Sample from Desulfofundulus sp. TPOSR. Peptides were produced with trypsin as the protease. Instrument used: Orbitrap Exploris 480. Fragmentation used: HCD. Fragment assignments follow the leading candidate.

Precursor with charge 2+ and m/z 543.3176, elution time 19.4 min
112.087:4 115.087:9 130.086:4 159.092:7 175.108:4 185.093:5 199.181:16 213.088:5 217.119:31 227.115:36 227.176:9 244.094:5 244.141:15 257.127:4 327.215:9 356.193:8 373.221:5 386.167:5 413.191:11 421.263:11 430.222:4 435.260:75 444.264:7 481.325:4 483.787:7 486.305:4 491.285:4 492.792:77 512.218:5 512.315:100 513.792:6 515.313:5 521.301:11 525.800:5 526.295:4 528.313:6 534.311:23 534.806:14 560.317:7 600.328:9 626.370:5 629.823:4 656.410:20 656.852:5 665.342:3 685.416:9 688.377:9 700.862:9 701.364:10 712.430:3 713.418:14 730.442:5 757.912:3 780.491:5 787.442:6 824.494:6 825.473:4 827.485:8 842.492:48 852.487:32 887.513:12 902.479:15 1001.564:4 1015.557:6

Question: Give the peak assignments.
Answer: 435.260 is b7(2+) | 842.492 is y7 | 227.115 is b2-17 | 852.487 is b7-17 | 217.119 is y2 | 534.311 is prec-18(2+) | 656.410 is y6 | 244.141 is b2 | 713.418 is b6 | 534.806 is prec-17(2+) | 413.191 is b3-17 | 327.215 is internal-GIR | 600.328 is b5 | 685.416 is a6 | 356.193 is y3-17 | 159.092 is W immonium | 483.787 is b8(2+) | 373.221 is y3 | 486.305 is y4 | 825.473 is y7-17 | 430.222 is b3 | 491.285 is y8-17(2+) | 112.087 is R-17 immonium | 526.295 is y5-17

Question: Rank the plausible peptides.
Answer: SRWLGIRPT
Estimated confidence: confident

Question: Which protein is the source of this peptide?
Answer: Large ribosomal subunit protein uL2 (rplB, A0A6N7IMT9, Desulfofundulus thermobenzoicus), residues 211 to 219; the same sequence is also encoded elsewhere (other genes: 1).

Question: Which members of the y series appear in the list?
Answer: y2, y3, y4, y6 and y7.